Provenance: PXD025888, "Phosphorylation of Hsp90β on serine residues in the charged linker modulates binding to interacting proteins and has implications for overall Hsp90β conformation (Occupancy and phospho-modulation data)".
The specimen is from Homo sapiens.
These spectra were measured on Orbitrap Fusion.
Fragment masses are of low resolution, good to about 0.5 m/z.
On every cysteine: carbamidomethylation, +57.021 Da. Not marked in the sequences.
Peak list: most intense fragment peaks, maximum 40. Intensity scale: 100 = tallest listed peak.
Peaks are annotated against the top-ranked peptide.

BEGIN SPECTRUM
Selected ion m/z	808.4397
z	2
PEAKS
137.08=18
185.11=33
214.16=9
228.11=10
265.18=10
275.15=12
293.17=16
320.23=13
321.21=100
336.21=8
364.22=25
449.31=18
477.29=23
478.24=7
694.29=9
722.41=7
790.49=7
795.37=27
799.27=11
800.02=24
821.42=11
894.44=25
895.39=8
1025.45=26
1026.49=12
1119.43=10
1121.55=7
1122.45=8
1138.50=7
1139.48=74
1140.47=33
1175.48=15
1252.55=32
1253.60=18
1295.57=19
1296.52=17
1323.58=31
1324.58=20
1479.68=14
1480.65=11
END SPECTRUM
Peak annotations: {"185.11": "y1", "321.21": "y2", "694.29": "y5", "795.37": "y6", "894.44": "y7", "1025.45": "y8", "1139.48": "y9", "1252.55": "y10", "1323.58": "y11", "1479.68": "y13", "293.17": "b3", "364.22": "b4", "477.29": "b5", "722.41": "b7", "821.42": "b8", "1295.57": "b12", "1121.55": "y9-H2O", "1122.45": "y9-NH3", "275.15": "b3-H2O", "265.18": "a3", "336.21": "a4", "449.31": "a5", "799.27": "precursor-H2O++", "478.24": "b5 M+1", "895.39": "y7 M+1", "1026.49": "y8 M+1", "1140.47": "y9 M+1", "1253.60": "y10 M+1", "1296.52": "b12 M+1", "1324.58": "y11 M+1", "1480.65": "y13 M+1"}
Peptide matches:
  K[Label:13C(6)15N(2)]GVAINMVTEEDK[Label:13C(6)15N(2)]R[Label:13C(6)15N(4)] [confident, 99%]
Monoisotopic mass: 1614.8610 Da; Error: +2.4 ppm; Intensity explained: 86%; Cleavages seen: 10 of 13; Order not shown by the fragments: G2-V3, E10-D12